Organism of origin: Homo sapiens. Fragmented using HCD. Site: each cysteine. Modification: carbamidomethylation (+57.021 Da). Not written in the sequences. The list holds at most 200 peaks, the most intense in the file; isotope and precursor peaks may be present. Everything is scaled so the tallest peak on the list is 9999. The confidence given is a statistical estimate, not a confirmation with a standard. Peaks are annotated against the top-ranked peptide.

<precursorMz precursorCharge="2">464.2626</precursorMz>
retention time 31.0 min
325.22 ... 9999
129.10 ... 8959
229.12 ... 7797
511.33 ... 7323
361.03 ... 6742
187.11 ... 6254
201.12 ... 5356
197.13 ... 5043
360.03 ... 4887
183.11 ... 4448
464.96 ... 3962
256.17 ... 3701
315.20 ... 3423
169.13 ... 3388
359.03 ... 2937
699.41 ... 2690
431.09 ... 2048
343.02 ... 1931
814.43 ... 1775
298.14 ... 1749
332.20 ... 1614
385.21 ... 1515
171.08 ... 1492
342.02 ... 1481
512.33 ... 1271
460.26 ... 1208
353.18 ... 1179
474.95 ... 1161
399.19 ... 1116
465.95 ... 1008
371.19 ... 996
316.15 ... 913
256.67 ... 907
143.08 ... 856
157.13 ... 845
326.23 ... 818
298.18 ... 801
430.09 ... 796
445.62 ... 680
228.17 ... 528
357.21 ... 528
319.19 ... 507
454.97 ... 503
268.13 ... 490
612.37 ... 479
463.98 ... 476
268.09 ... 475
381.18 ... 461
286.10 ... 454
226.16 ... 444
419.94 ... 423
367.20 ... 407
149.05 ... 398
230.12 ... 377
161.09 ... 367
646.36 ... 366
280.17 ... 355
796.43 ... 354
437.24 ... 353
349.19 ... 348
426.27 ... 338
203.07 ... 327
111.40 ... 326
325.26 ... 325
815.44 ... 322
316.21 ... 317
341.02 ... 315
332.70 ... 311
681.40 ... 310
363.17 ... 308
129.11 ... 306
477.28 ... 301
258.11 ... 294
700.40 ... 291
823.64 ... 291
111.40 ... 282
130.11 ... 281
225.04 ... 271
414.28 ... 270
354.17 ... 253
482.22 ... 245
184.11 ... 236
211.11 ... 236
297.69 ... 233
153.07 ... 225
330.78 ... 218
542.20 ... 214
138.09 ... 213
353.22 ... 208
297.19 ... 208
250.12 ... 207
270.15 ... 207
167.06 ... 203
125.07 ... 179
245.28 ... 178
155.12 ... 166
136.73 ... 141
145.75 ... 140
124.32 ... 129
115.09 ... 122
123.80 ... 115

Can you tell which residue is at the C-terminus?
Alanine, written A.

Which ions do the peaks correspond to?
187.11 -> y2 | 315.20 -> y3 | 414.28 -> y4 | 511.33 -> y5 | 256.17 -> y5++ | 612.37 -> y6 | 699.41 -> y7 | 814.43 -> y8 | 229.12 -> b2 | 316.15 -> b3 | 297.19 -> y3-H2O | 298.18 -> y3-NH3 | 297.69 -> y6-H2O++ | 681.40 -> y7-H2O | 211.11 -> b2-H2O | 298.14 -> b3-H2O | 399.19 -> b4-H2O | 201.12 -> a2 | 325.22 -> int(PVK) | 385.21 -> int(STPV) | 426.27 -> int(TPVK) | 230.12 -> b2 M+1 | 256.67 -> y5++ M+1 | 316.21 -> y3 M+1 | 326.23 -> int(PVK) M+1 | 512.33 -> y5 M+1 | 700.40 -> y7 M+1 | 815.44 -> y8 M+1

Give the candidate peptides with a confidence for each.
  IDSTPVKPA 0.99

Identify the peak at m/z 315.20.
The peak at m/z 315.20 belongs to y3, i.e. the last 3 residues (KPA), charge 1+.

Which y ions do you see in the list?
y2, y3, y4, y5, y6, y7 and y8.

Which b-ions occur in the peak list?
b2 and b3.